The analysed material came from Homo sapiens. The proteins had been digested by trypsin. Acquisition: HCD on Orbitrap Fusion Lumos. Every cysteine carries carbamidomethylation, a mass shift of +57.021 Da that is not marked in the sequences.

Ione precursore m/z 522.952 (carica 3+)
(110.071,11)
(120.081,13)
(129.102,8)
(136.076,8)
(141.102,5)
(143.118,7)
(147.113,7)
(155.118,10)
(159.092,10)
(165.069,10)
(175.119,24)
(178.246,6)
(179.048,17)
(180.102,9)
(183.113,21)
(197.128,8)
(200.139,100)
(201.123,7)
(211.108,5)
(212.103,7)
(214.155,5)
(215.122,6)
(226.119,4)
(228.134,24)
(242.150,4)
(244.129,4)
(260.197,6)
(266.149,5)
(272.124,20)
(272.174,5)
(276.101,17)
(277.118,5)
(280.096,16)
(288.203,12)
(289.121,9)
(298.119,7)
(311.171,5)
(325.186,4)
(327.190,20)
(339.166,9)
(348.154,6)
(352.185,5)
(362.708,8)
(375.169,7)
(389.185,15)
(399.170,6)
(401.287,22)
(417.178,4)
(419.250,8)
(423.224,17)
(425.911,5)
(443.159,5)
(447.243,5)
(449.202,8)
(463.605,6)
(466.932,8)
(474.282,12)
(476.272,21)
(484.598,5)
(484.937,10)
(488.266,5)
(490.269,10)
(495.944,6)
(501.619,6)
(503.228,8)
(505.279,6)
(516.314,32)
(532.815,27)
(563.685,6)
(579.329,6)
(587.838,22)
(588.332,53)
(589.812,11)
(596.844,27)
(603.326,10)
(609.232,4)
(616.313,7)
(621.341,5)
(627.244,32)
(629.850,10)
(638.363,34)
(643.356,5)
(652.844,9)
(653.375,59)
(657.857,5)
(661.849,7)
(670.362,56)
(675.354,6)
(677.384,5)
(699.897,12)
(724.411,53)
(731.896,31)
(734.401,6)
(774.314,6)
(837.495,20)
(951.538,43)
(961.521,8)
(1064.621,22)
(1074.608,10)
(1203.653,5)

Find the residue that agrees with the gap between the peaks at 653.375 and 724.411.
Spacing 71.036 -> alanine (A), residue mass 71.037.

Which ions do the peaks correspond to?
y1+ +R 175.119; y2+ +L 288.203; y3+ +I 401.287; y4+ +N[+0.9840] 516.314; y5+ +H 653.375; y5++ 327.190; y6+ +A 724.411; y6++ 362.708; y7+ +L 837.495; y7++ 419.250; y8+ +N 951.538; y8++ 476.272; y9+ +L 1064.621; y9++ 532.815; y10++ +Q 596.844; y11++ +M[+15.9949] 670.362; y11+++ 447.243; y12+++ +L 484.937; b2+ +NL 228.134; b3+ +M[+15.9949] 375.169; b4+ +Q 503.228; b5+ +L 616.313; y10-NH3++ 588.332; y11-CH4SO++ 638.363; y11-NH3++ 661.849; b2-NH3+ 211.108; b3-CH4SO+ 311.171; a2+ 200.139; precursor-CH4SO+++ 501.619; int. QL-CO 214.155; int. QL 242.150; int. M[+15.9949]Q 276.101; int. LM[+15.9949]Q 389.185; immonium H 110.071

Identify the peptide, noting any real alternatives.
NLM[+15.9949]QLNLAHN[+0.9840]ILR
Estimated confidence: 99%
Not ruled out: n/a